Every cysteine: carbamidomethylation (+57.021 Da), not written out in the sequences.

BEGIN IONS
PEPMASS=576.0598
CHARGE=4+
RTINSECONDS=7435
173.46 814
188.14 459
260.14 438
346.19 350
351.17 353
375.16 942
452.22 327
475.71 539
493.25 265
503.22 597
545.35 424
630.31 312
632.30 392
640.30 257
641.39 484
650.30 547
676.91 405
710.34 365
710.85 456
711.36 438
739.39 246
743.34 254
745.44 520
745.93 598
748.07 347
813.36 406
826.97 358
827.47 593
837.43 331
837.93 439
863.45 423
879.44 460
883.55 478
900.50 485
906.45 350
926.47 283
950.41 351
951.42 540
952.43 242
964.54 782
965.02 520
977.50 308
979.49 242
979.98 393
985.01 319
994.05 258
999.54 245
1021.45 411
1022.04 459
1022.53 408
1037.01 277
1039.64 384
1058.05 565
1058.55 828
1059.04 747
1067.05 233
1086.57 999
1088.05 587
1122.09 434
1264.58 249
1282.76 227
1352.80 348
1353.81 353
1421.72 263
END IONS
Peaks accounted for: 260.14 z2 +EK, 375.16 z3 +D, 503.22 z4 +Q, 650.30 z5 +F, 813.36 z6 +Y, 950.41 z7 +H, 475.71 z7^2+, 1021.45 z8 +A, 632.30 z10^2+ +IE, 710.34 z11^2+ +R, 879.44 z14^2+ +LPQ, 1058.05 z17^2+ +FLP, 188.14 c2 +AV, 545.35 c5 +FLP, 883.55 c8 +LPQ, 1039.64 c9 +R, 641.39 c11^2+ +IE, 1352.80 c12 +A, 676.91 c12^2+, 745.44 c13^2+ +H, 826.97 c14^2+ +Y, 900.50 c15^2+ +F, 964.54 c16^2+ +Q, 1022.04 c17^2+ +D, 1086.57 c18^2+ +E, 951.42 z7+H, 1264.58 z10+H, 710.85 z11^2+ isotope, 827.47 c14^2+ isotope, 1058.55 z17^2+ isotope, 1353.81 c12 isotope
Putative peptide: AVFLPLPQRIEAHYFQDEK [confident]
Chemical formula: C108H161N27O29 | Calculated monoisotopic mass: 2300.1954 Da | Protein's organism: Mus musculus | Order taken from the database: A1-V2, F3-P5, L6-Q8, I10-E11

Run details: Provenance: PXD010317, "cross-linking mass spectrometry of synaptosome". Sample from Mus musculus. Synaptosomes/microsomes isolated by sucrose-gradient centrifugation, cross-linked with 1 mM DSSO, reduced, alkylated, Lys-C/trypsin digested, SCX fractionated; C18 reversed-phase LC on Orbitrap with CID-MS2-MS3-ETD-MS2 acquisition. Experimental condition: run type: fraction series; strain: C57BL/6; material: cerebellum; extract: synaptosome fraction; treatment: DSSO cross-linking; fraction: SCX fraction 19. Proteins were proteolysed with trypsin. Note that the data were acquired on LTQ Orbitrap Elite with ETD fragmentation.